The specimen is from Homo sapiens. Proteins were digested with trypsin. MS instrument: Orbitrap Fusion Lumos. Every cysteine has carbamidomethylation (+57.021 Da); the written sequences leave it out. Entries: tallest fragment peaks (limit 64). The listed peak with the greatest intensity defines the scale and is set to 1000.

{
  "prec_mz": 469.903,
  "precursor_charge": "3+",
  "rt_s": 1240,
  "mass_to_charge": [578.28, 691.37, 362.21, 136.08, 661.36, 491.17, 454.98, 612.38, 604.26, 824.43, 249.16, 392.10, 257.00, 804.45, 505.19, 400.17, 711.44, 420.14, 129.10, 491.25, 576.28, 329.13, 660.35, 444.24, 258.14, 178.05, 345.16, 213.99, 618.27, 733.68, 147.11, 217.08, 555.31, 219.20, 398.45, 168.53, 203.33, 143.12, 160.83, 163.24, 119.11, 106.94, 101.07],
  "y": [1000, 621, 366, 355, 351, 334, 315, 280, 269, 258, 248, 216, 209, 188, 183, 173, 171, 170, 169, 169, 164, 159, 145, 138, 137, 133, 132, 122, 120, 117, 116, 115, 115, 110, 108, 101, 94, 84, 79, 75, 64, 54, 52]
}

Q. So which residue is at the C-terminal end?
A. It is lysine (K).

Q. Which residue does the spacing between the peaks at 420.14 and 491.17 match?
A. The spacing comes out at 71.03. That corresponds to alanine (A), residue mass 71.04.

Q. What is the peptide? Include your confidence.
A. VCCALLISESQK
Certainty: 0.99

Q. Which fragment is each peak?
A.
101.07	imm Q
129.10	y(1)-H2O
147.11	y(1)
258.14	y(2)-NH3
345.16	int. CAL
362.21	y(3)
392.10	int. CCA
420.14	b(3)
491.17	b(4)
491.25	y(4)
505.19	int. CCAL
578.28	y(5)
604.26	b(5)
691.37	y(6)
804.45	y(7)